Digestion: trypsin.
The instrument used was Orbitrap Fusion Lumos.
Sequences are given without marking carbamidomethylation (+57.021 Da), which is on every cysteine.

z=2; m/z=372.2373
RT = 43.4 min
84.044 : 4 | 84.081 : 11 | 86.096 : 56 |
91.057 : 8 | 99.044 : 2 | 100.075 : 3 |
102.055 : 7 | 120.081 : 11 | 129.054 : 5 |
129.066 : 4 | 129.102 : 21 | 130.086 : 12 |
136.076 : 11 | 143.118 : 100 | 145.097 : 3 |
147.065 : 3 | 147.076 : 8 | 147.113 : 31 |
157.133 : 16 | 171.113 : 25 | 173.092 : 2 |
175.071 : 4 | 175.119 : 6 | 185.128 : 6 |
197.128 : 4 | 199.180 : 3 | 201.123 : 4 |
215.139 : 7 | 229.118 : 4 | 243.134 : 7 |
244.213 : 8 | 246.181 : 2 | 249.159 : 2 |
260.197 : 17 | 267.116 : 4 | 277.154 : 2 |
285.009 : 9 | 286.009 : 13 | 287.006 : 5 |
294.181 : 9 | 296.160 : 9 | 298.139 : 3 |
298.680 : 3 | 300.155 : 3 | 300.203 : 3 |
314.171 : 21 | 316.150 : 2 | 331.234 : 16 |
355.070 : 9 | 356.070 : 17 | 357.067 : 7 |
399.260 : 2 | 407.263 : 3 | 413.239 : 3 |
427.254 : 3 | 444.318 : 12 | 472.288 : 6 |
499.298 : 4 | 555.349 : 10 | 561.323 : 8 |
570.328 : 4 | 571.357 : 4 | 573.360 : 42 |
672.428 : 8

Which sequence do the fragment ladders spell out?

Precursor m/z 372.2373 at 2+ works out to 742.460 Da neutral mass.

y ladder, starting at 19.018 for water plus a proton, read from the C-terminus:
y1 147.113: +128.095 = K
y2 260.197: +113.084 = L/I
y3 331.234: +71.037 = A
y4 444.318: +113.084 = L/I
y5 573.360: +129.042 = E
y6 672.428: +99.068 = V
Beyond the last y ion, up to the whole peptide (MH+): 71.04 = A

b series read N-terminus first; origin at a proton (1.007):
b2 171.113: +170.106 = maybe A + V, or G + L/I; order not shown
b3 300.155: +129.042 = E
b4 413.239: +113.084 = L/I
Delta (MH+ - H2O - last b): 312.22 = a mass that would fit R + R

The peptide comes out as AVEIAIK, calculated mass 742.459 Da. The ladders do not distinguish L from I.

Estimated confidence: high, 99%
Assigned peaks: y1 (147.113), y2 (260.197), y3 (331.234), y4 (444.318), y5 (573.360), y6 (672.428), b2 (171.113), b3 (300.155), b4 (413.239), y1-H2O (129.102), y1-NH3 (130.086), y5-H2O (555.349), a2 (143.118), int. IA-CO (157.133), int. IA (185.128), int. VE-CO (201.123), int. EI-CO (215.139), int. VE (229.118), int. EI (243.134), int. EIA-H2O (296.160), int. EIA (314.171), int. EIAI (427.254), imm(E-H2O) (84.044), imm(K-NH3) (84.081), imm(L/I) (86.096), imm(E) (102.055)